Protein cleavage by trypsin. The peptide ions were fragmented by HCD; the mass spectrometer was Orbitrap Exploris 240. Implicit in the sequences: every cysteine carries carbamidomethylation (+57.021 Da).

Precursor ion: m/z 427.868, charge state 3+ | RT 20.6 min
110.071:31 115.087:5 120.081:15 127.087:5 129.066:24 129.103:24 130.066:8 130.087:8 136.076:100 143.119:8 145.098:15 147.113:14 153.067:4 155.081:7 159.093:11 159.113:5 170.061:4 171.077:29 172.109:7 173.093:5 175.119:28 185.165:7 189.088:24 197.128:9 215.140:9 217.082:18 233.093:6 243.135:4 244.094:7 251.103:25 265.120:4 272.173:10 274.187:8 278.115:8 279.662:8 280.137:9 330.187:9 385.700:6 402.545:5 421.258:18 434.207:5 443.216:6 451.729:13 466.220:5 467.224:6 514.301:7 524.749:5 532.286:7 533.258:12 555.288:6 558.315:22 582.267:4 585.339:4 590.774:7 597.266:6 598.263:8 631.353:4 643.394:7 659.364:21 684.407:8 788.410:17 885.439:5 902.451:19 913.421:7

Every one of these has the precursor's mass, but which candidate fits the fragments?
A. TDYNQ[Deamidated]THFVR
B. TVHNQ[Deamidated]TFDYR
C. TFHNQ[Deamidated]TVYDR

A, that is, TDYNQ[Deamidated]THFVR.

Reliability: highly likely
Alternatives: TDYN[Deamidated]QTHFVR, less likely
What each peak is for the first candidate: 110.071 [imm H]; 120.081 [imm F]; 136.076 [imm Y]; 175.119 [y1]; 189.088 [a2]; 217.082 [b2]; 244.094 [internal-NQ[Deamidated]]; 274.187 [y2]; 278.115 [internal-YN]; 279.662 [y4(2+)]; 330.187 [y5(2+)]; 385.700 [y6-H2O(2+)]; 421.258 [y3]; 443.216 [y7-NH3(2+)]; 451.729 [y7(2+)]; 524.749 [y8-NH3(2+)]; 533.258 [y8(2+)]; 558.315 [y4]; 582.267 [y9-NH3(2+)]; 590.774 [y9(2+)]; 659.364 [y5]; 788.410 [y6]; 902.451 [y7]